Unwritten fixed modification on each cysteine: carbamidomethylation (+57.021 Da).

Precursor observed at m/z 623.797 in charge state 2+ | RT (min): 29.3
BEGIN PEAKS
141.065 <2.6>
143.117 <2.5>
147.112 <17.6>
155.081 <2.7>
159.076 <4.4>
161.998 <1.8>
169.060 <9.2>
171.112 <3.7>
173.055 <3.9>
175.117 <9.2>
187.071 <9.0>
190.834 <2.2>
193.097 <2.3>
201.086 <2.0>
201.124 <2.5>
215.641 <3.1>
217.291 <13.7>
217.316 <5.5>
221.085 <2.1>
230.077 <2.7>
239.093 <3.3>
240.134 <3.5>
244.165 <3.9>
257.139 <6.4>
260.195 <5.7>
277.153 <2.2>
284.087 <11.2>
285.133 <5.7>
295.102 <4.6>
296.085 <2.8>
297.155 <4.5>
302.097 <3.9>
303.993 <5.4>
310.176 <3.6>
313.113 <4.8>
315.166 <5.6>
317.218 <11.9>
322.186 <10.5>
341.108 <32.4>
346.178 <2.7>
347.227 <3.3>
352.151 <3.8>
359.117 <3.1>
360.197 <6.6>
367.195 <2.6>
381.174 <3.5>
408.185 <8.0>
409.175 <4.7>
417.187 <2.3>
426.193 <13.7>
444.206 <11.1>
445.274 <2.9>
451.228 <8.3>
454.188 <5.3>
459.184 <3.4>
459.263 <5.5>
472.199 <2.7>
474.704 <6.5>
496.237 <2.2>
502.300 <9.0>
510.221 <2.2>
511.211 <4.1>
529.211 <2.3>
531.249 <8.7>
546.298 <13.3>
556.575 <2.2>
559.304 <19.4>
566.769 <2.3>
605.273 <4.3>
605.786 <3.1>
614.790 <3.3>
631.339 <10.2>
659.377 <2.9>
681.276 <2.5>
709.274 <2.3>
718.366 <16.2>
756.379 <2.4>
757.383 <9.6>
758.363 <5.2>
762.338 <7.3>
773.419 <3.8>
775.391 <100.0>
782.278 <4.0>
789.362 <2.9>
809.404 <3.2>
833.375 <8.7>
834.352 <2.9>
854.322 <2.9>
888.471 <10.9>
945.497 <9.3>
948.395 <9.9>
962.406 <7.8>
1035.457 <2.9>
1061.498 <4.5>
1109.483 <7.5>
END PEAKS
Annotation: 147.11 (y1) | 260.20 (y2) | 317.22 (y3) | 445.27 (y4) | 502.30 (y5) | 631.34 (y6) | 718.37 (y7) | 775.39 (y8) | 888.47 (y9) | 945.50 (y10) | 187.07 (b2) | 302.10 (b3) | 359.12 (b4) | 472.20 (b5) | 757.38 (y8-H2O) | 758.36 (y8-NH3) | 169.06 (b2-H2O) | 284.09 (b3-H2O) | 341.11 (b4-H2O) | 454.19 (b5-H2O) | 511.21 (b6-H2O) | 159.08 (a2) | 444.21 (a5) | 614.79 (precursor-H2O²⁺) | 143.12 (internal GL-CO) | 171.11 (internal GL) | 173.06 (internal GD) | 230.08 (internal GDG) | 315.17 (internal GLGS)
Sequences that fit:
  EGDGLGSEGQGIK (prob. 99%)
Matched intensity: 50%
Backbone bonds with an ion: 11 of 12
Organism: Bos taurus
Measured neutral mass: 1245.579 Da

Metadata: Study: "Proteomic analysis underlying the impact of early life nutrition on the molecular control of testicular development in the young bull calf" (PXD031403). The origin of the sample is Bos taurus. Protease: trypsin. Instrument: Q Exactive; fragmentation: HCD.